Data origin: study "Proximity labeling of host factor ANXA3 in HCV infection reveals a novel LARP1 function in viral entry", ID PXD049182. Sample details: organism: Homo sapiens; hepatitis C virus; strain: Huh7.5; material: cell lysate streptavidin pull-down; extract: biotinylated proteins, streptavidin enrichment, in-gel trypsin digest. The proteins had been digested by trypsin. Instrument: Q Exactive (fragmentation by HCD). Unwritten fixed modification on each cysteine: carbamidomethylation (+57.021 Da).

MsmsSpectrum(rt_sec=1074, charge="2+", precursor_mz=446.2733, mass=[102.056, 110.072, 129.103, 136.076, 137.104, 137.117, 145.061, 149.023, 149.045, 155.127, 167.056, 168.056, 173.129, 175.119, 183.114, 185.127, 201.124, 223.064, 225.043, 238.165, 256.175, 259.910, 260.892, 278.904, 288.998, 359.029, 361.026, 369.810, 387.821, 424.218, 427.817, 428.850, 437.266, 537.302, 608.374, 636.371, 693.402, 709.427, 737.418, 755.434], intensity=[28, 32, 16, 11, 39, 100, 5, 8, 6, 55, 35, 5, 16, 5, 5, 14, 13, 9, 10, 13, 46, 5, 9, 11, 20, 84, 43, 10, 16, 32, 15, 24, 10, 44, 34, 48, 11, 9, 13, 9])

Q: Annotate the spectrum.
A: 155.127 is y1 +K(+8) | 256.175 is y2 +T | 424.218 is b3 +R(+10)QE | 537.302 is b4 +L | 636.371 is b5 +V | 737.418 is b6 +T | 137.117 is y1-H2O | 238.165 is y2-H2O | 608.374 is a5 | 709.427 is a6 | 437.266 is prec-H2O^2 | 102.056 is immonium E

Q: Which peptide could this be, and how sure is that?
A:
- R(+10)QELVTK(+8): high, 99%

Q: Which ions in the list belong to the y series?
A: y1 and y2.

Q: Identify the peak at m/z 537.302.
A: The peak at m/z 537.302 comes from b4, that is, the first 4 residues (RQEL), charge 1+.

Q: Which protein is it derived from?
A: Dolichyl-diphosphooligosaccharide--protein glycosyltransferase subunit 1 (RPN1, P04843, Homo sapiens), residues 593 to 599.